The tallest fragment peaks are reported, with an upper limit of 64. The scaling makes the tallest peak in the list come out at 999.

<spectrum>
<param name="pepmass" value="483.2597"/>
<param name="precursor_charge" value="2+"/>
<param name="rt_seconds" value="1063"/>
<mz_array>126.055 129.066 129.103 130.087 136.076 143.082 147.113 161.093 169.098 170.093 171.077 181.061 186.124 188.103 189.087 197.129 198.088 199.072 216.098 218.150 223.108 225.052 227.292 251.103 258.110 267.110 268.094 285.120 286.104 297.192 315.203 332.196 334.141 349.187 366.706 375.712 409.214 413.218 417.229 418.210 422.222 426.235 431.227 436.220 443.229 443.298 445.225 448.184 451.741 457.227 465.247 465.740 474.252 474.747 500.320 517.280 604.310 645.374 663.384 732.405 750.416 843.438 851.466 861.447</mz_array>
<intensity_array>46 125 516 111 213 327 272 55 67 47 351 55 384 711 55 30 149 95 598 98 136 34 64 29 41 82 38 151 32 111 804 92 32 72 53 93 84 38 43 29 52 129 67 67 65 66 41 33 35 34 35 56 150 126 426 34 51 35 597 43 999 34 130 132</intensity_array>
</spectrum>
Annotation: y1 at 147.113 | y2 at 218.150 | y3 at 315.203 | y4 at 443.298 | y5 at 500.320 | y6 at 663.384 | y6^2 at 332.196 | y7 at 750.416 | y7^2 at 375.712 | y8 at 851.466 | y8^2 at 426.235 | b2 at 216.098 | y1-18 at 129.103 | y1-17 at 130.087 | y3-18 at 297.192 | y7-18 at 732.405 | y7-18^2 at 366.706 | y8-18^2 at 417.229 | b2-18 at 198.088 | b2-17 at 199.072 | b3-18 at 285.120 | b3-17 at 286.104 | b4-18 at 448.184 | a2 at 188.103 | parent-18^2 at 474.252 | parent-17^2 at 474.747 | int. TS-28 at 161.093 | int. PA at 169.098 | int. TS-18 at 171.077 | int. GK at 186.124 | int. TS at 189.087 | int. SY-28 at 223.108 | int. SY at 251.103 | int. YGK at 349.187 | int. SYGK at 436.220 | Imm-Y at 136.076
Top hit: NTSYGKPAK (prob. 90%)
Precursor error: +7.3 ppm | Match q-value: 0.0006 | Observed mass: 964.505 Da | Residues whose order the peaks leave open: none

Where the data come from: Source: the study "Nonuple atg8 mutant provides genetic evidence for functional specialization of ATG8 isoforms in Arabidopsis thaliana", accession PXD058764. The sample derives from Arabidopsis thaliana. Recorded for this sample: strain: Col-0; material: seedlings, 7-day-old; extract: streptavidin pull-down of biotinylated proteins, on-bead trypsin digest. The protease here was trypsin. MS instrument: Orbitrap Exploris 480 | fragmentation: HCD.